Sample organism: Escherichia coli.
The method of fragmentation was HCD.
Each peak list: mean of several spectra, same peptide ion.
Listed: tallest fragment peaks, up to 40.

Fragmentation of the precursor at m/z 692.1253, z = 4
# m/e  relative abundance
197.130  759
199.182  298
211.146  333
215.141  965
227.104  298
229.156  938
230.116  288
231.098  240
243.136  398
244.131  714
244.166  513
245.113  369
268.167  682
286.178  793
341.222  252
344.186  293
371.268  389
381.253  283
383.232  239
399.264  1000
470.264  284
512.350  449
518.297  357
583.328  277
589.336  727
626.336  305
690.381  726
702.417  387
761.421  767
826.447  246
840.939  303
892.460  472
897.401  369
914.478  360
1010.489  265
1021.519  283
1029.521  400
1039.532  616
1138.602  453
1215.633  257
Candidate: ITAILPVTEFEEGVKVFMATANGTVK - 99%
PTMs: none
Explained intensity: 71%
Bonds covered: 14 of 25
Residues whose order the peaks leave open: I1-T2, P6-V7, T8-E9, E11-K15, N22-K26
Labelled peaks:
518.30 → y5
589.34 → y6 +A
690.38 → y7 +T
761.42 → y8 +A
892.46 → y9 +M
1039.53 → y10 +F
1138.60 → y11 +V
840.94 → y16²⁺
914.48 → y17²⁺ +F
1029.52 → y19²⁺ +TE
215.14 → b2 +IT
286.18 → b3 +A
399.26 → b4 +I
512.35 → b5 +L
229.16 → y2-NH3
1021.52 → y10-H2O
197.13 → b2-H2O
268.17 → b3-H2O
381.25 → b4-H2O
371.27 → a4
211.15 → internal-LP
231.10 → internal-TE
244.13 → internal-ATA